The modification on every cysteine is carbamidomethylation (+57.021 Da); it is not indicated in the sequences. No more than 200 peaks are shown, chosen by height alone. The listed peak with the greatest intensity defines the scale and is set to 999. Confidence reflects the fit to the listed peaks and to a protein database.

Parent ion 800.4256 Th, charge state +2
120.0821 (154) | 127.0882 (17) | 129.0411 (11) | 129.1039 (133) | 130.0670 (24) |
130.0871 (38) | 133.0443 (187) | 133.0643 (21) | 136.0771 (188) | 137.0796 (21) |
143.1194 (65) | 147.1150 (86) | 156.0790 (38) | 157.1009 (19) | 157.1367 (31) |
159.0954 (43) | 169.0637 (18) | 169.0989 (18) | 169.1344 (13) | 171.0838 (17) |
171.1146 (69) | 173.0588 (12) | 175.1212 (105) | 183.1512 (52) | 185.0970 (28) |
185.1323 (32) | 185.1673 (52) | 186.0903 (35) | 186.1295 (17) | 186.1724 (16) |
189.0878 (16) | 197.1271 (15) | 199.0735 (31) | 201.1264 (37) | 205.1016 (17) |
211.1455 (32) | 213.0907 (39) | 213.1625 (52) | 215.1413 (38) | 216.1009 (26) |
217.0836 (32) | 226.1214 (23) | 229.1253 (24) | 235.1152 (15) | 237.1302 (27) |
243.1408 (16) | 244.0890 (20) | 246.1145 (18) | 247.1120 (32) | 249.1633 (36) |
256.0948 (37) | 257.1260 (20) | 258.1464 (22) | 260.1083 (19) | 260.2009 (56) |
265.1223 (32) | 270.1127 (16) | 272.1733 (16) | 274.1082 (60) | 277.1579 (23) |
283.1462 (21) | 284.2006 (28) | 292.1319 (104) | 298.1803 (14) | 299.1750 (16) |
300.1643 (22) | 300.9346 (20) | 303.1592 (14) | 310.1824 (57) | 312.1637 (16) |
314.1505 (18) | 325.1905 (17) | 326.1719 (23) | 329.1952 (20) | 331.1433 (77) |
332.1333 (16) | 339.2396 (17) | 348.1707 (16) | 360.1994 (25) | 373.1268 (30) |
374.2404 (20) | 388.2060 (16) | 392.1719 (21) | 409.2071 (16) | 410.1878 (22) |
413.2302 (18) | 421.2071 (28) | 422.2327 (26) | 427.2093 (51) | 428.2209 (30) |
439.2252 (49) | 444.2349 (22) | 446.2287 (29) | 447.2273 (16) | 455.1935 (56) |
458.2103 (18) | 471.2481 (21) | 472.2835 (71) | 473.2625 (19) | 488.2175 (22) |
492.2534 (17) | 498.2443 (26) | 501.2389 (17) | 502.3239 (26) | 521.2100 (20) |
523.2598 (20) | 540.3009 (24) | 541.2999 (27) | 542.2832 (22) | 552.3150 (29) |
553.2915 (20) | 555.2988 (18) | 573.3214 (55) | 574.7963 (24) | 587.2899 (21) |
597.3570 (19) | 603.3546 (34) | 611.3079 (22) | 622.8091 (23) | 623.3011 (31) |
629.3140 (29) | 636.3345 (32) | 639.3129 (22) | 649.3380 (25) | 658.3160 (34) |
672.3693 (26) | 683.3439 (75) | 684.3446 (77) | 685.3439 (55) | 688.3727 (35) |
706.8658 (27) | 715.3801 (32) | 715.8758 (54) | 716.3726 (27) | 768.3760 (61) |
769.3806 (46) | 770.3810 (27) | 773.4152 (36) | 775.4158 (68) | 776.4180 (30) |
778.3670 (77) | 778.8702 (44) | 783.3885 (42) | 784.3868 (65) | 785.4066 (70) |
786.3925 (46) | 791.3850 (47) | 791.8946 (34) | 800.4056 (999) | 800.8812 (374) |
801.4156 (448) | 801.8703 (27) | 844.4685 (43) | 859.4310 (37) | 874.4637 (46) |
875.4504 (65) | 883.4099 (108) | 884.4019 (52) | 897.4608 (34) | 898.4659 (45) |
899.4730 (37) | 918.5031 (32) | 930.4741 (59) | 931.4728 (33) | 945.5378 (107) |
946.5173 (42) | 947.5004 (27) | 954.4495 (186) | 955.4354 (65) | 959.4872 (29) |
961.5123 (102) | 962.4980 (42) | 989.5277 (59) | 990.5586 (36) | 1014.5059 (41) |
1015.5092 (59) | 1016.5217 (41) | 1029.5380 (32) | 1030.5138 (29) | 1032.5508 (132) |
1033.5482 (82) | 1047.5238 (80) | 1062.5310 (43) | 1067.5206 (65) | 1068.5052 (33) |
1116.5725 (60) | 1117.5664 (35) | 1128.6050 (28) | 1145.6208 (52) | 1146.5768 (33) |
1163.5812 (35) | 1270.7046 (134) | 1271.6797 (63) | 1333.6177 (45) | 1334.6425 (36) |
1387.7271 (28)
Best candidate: GQQGLSVAFDLATHR 35%
Fragment annotation: 120.0821 is imm. F, 175.1212 is y1, 1116.5725 is b11, 930.4741 is y8, 859.4310 is y7, 1117.5664 is b11 13C, 186.0903 is b2, 931.4728 is y8 13C, 1029.5380 is y9, 597.3570 is y5, 314.1505 is b3, 413.2302 is y3, 169.0637 is b2-NH3

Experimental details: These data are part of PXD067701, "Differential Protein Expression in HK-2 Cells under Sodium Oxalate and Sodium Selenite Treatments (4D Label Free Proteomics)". Sample origin: Homo sapiens. Conditions of this sample: strain: HK-2; material: cells. Proteins were proteolysed with trypsin. Instrument: Q Exactive; fragmentation: HCD.